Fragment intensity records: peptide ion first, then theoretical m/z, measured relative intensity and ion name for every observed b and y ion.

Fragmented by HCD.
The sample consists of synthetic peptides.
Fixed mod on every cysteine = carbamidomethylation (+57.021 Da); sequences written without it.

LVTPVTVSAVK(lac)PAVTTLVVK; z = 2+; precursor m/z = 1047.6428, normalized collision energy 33
147.113 18 y1
213.160 46 b2
246.181 11 y2
314.207 29 b3
458.334 7 y4
559.381 16 y5
584.353 10 b11(2+)
660.429 16 y6
759.497 8 y7
927.587 100 y9
1127.703 42 y10
1226.772 30 y11
1297.809 20 y12
1384.841 59 y13
1483.909 12 y14

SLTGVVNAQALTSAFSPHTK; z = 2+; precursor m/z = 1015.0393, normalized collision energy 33
147.113 4 y1
201.123 25 b2
248.160 13 y2
302.171 10 b3
359.193 27 b4
385.219 14 y3
458.261 38 b5
482.272 100 y4
557.329 10 b6
569.304 42 y5
716.373 28 y6
742.409 15 b8
787.410 21 y7
874.442 41 y8
975.489 69 y9
1088.573 54 y10
1159.611 81 y11
1287.669 65 y12
1358.706 50 y13
1472.749 85 y14
1571.818 65 y15
1727.907 7 y17

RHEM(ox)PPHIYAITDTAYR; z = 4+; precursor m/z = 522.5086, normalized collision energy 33
175.119 19 y1
285.626 2 b4(2+)
294.167 3 b2
301.141 3 b7(3+)
334.153 3 b5(2+)
338.182 18 y2
338.836 4 b8(3+)
393.191 5 b9(3+)
409.219 28 y3
423.210 3 b3
451.208 79 b7(2+)
507.751 49 b8(2+)
510.267 48 y4
570.245 8 b4
589.282 61 b9(2+)
624.801 93 b10(2+)
625.294 100 y5
681.343 12 b11(2+)
726.342 35 y6
731.867 2 b12(2+)
789.380 3 b13(2+)
901.410 9 b7

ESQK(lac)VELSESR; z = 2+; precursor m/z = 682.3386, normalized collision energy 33
175.119 7 y1
217.082 2 b2
262.151 20 y2
345.140 4 b3
391.194 8 y3
478.226 34 y4
510.272 2 y8(2+)
545.257 9 b4
574.301 2 y9(2+)
591.310 36 y5
644.325 2 b5
720.352 100 y6
773.368 1 b6
819.421 89 y7
1019.537 44 y8
1147.595 6 y9
1234.627 1 y10

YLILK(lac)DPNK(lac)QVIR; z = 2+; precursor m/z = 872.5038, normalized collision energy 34
175.119 10 y1
277.155 45 b2
288.203 4 y2
387.271 2 y3
390.239 16 b3
463.775 3 y7(2+)
503.323 2 b4
515.330 3 y4
621.346 2 y9(2+)
677.888 1 y10(2+)
715.446 2 y5
829.489 2 y6
926.542 100 y7
1041.569 41 y8
1241.685 30 y9
1354.769 26 y10
1467.853 9 y11

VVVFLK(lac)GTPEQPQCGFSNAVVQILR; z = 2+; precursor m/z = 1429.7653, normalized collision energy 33
175.119 100 y1
199.144 70 b2
298.213 60 b3
445.281 82 b4
529.346 82 y4
628.414 38 y5
758.481 36 b6
999.595 49 y9

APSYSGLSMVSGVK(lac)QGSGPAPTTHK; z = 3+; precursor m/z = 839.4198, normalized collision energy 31
147.113 27 y1
169.097 71 b2
256.129 28 b3
284.172 43 y2
292.164 9 y5(2+)
376.208 15 y7(2+)
385.219 28 y3
404.719 4 y8(2+)
419.193 9 b4
448.235 15 y9(2+)
476.746 16 y10(2+)
506.225 5 b5
540.775 16 y11(2+)
583.320 83 y5
640.833 10 y12(2+)
654.357 8 y6
676.330 19 b7
690.367 2 y13(2+)
718.878 4 y14(2+)
751.410 29 y7
762.394 27 y15(2+)
782.887 1 b15(2+)
808.431 61 y8
811.398 15 b16(2+)
811.928 10 y16(2+)
894.403 15 b9
895.463 27 y9
920.965 25 y18(2+)
952.485 100 y10
967.470 3 b20(2+)
977.507 23 y19(2+)
993.471 14 b10
1006.018 22 y20(2+)
1049.533 21 y21(2+)
1066.520 1 b22(2+)
1080.543 39 y11
1117.044 2 b23(2+)
1131.065 2 y22(2+)
1137.525 13 b12
1174.581 12 y23(2+)
1185.573 1 b24(2+)
1236.593 31 b13
1280.659 33 y12
1379.728 4 y13
1436.749 21 y14
1523.781 24 y15
1564.768 2 b15
1622.850 6 y16
1753.890 2 y17

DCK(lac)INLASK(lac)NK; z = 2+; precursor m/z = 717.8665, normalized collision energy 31
147.113 13 y1
261.156 21 y2
408.700 1 b6(2+)
461.272 13 y3
476.181 1 b3
548.304 37 y4
580.338 1 y9(2+)
589.265 1 b4
619.341 51 y5
644.814 1 b10(2+)
732.425 19 y6
846.468 100 y7
887.429 1 b7
959.552 38 y8
974.461 2 b8
1159.668 18 y9
1174.577 1 b9
1319.699 1 y10

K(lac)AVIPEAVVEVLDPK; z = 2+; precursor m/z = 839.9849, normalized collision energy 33
147.113 3 y1
244.166 29 y2
272.160 34 b2
359.193 1 y3
371.229 100 b3
472.277 2 y4
484.313 7 b4
571.345 3 y5
598.332 4 y11(2+)
700.388 3 y6
799.456 3 y7
898.524 3 y8
969.562 3 y9
1098.604 2 y10
1195.657 48 y11
1308.741 7 y12
1407.809 3 y13
1478.846 1 y14